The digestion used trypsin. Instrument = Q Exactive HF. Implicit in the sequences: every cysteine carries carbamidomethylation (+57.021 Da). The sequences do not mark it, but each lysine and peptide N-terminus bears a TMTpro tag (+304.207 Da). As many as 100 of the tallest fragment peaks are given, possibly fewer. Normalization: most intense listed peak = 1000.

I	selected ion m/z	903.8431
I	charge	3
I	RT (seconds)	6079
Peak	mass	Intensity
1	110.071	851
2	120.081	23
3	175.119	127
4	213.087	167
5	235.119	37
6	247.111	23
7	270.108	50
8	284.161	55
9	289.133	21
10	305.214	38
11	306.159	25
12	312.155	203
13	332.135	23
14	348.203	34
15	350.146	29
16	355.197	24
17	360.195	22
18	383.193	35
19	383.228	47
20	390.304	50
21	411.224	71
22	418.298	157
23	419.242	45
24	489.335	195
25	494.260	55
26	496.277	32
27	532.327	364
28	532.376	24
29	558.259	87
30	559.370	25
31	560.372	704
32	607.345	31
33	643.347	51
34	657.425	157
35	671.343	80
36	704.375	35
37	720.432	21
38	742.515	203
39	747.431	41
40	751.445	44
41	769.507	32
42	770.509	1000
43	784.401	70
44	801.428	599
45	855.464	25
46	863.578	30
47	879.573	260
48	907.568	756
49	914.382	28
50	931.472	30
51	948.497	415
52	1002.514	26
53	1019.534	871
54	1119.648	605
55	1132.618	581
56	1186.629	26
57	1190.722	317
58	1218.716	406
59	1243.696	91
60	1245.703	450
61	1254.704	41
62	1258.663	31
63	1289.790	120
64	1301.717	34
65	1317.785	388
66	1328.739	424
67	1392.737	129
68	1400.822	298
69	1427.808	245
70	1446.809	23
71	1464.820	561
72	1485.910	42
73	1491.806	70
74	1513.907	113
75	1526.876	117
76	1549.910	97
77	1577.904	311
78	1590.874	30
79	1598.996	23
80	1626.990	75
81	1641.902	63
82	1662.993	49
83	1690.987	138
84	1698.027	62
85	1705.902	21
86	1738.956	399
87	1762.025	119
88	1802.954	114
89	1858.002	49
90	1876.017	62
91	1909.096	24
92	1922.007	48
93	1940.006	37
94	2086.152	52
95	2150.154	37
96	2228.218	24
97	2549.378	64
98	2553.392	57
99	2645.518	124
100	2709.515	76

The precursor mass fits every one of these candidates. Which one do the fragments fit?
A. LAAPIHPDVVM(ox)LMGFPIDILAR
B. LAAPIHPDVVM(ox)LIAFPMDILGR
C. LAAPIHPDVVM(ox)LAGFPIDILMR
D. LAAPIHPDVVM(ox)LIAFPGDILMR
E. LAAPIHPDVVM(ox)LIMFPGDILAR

D

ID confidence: high, 99%
Peak identities: 110.07 immonium H, 120.08 immonium F, 175.12 y1+, 213.09 int. PD, 235.12 int. HP, 247.11 int. VM(ox), 270.11 int. PGD, 289.13 y2-NH3+, 305.21 whole tag, 306.16 y2+, 312.16 int. PDV, 348.20 int. PIH, 350.15 int. HPD, 360.20 int. VM(ox)L, 383.19 int. PGDI, 390.30 a1+, 411.22 int. PDVV, 418.30 b1+, 419.24 y3+, 489.34 b2+, 496.28 int. PGDIL, 532.33 y4+, 532.38 a3+, 558.26 int. PDVVM(ox), 560.37 b3+, 657.43 b4+, 671.34 int. PDVVM(ox)L, 704.38 y6+, 742.52 a5+, 770.51 b5+, 784.40 y7-NH3+, 801.43 y7+, 879.57 a6+, 907.57 b6+, 931.47 y8-NH3+, 948.50 y8+, 1002.51 y9-NH3+, 1019.53 y9+, 1119.65 b8+, 1132.62 y10+, 1190.72 a9+, 1218.72 b9+, 1245.70 y11+, 1289.79 a10+, 1317.79 b10+, 1328.74 y12-CH4SO+, 1392.74 y12+, 1400.82 b11-CH4SO+, 1427.81 y13-CH4SO+, 1446.81 b11-H2O+, 1464.82 b11+, 1491.81 y13+, 1513.91 b12-CH4SO+, 1526.88 y14-CH4SO+, 1549.91 a12+, 1577.90 b12+, 1590.87 y14+, 1626.99 b13-CH4SO+, 1641.90 y15-CH4SO+, 1662.99 a13+, 1690.99 b13+, 1698.03 b14-CH4SO+, 1705.90 y15+, 1738.96 y16-CH4SO+, 1762.03 b14+, 1802.95 y16+, 1876.02 y17-CH4SO+, 1909.10 b15+, 1922.01 y17-H2O+, 1940.01 y17+, 2086.15 y19-CH4SO+, 2150.15 y19+, 2228.22 y21-CH4SO+, 2709.52 precursor+